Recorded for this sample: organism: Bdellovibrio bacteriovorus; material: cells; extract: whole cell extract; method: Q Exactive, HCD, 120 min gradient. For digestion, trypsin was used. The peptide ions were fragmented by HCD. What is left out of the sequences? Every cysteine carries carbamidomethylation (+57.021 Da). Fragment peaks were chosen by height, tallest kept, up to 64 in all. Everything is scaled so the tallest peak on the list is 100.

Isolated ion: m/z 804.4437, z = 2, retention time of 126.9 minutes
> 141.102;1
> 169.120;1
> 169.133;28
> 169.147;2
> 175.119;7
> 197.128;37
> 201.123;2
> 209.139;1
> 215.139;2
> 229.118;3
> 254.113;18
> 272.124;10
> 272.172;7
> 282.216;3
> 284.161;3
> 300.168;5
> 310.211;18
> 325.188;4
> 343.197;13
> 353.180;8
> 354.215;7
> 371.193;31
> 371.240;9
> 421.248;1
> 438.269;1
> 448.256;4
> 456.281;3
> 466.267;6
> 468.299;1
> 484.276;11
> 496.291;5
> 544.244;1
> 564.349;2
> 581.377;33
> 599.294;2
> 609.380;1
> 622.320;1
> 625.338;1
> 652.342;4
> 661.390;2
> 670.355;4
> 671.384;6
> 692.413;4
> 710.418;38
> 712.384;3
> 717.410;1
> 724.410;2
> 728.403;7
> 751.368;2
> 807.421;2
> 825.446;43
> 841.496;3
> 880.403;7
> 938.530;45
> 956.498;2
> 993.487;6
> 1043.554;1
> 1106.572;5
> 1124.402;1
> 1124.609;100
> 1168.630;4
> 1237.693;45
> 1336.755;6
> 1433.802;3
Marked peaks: {"y1 +R": 175.119, "y3 +PV": 371.240, "y5 +PL": 581.377, "y6 +E": 710.418, "y7 +D": 825.446, "y8 +I": 938.530, "y9 +W": 1124.609, "y10 +I": 1237.693, "y11 +V": 1336.755, "y12 +P": 1433.802, "y12^2": 717.410, "b3 +SSP": 272.124, "b4 +V": 371.193, "b5 +I": 484.276, "b6 +W": 670.355, "y3-NH3": 354.215, "y5-NH3": 564.349, "y6-H2O": 692.413, "b3-H2O": 254.113, "b4-H2O": 353.180, "b5-H2O": 466.267, "b6-H2O": 652.342, "a4": 343.197, "a5": 456.281, "internal PV-CO": 169.133, "internal PV": 197.128, "internal ID-CO": 201.123, "internal ID": 229.118, "internal SPV": 284.161, "internal IW": 300.168, "internal PVI": 310.211, "internal PVIW": 496.291, "internal WIDE": 544.244, "internal PVIWI": 609.380}
Top hit: SSPVIWIDEPLPVR
Conf.: firm
Lower-ranked matches: none in contention
Mods: none
Matched intensity: 87%
Cleavages seen: 10 of 13
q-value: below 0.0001
Source protein: tRNA 2-selenouridine synthase (selU, Q6MK43)
Protein's organism: Bdellovibrio bacteriovorus
Order not fixed by the main ion series: P10-L11, P12-V13